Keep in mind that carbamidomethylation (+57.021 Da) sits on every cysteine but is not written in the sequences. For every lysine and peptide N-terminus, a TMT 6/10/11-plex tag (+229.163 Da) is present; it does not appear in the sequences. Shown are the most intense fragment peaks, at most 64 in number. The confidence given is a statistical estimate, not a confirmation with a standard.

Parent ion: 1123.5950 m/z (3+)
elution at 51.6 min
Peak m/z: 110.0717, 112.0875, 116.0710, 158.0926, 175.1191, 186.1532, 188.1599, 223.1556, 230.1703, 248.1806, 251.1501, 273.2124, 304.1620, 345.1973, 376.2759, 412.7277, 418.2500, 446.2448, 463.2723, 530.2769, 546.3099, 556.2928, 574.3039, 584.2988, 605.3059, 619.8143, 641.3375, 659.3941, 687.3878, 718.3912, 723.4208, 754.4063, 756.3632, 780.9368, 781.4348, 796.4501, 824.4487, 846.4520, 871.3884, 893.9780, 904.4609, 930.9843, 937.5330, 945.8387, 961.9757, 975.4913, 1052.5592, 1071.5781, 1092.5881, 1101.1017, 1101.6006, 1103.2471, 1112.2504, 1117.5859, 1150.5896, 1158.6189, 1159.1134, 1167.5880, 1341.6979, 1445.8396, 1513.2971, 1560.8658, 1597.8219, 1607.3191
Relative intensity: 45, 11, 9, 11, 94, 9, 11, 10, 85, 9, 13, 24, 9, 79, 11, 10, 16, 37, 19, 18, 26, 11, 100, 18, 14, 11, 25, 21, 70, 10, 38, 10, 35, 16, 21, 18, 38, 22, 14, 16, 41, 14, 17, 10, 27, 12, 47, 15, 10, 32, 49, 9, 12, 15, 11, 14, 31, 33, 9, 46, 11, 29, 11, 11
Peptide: DTQLHLDDALRGQDDLKEQLAMVER as its M+1 isotope
Match probability: 0.99
Next best: -
Mods: only the fixed ones
Intensity explained: 81%
Precursor neutral mass: 3367.763 Da (M+1 peak)
Explained peaks: immonium H (110.0717); immonium R-NH3 (112.0875); y_1-NH3 (158.0926); y_1 (175.1191); int. LH-CO (223.1556); cleaved tag (230.1703); int. LH (251.1501); y_2 (304.1620); b_1 (345.1973); b_5++ (412.7277); a_2 (418.2500); b_2 (446.2448); a_3 (546.3099); b_3-H2O (556.2928); b_3 (574.3039); b_8++ (584.2988); y_5 (605.3059); b_9++ (619.8143); a_4 (659.3941); b_4 (687.3878); y_6 (718.3912); y_10++ (723.4208); b_11++ (754.4063); y_11++ (780.9368); y_11++ iso1 (781.4348); a_5 (796.4501); b_5 (824.4487); y_7 (846.4520); b_14++ (904.4609); y_14++ (930.9843); b_6 (937.5330); b_15++ (961.9757); y_8 (975.4913); b_7 (1052.5592); y_17-NH3++ (1092.5881); y_17++ (1101.1017); y_17++ iso1 (1101.6006); precursor-NH3+++ (1117.5859); y_18++ (1158.6189); y_18++ iso1 (1159.1134); b_8 (1167.5880); y_10 (1445.8396); y_11 (1560.8658)

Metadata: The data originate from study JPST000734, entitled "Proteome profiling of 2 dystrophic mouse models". The sample was taken from Mus musculus. Sample details: strain: C57BL/6 background; material: tibialis anterior muscle; health: mixed: healthy and Duchenne muscular dystrophy models; time: 16 weeks of age; multiplexed genotypes: wild type, mdx, mdx52 (3 mice each); fraction: IEF fraction 32. Cleavage enzyme: trypsin. The fragmentation method was HCD, and the measurements were made on Q Exactive.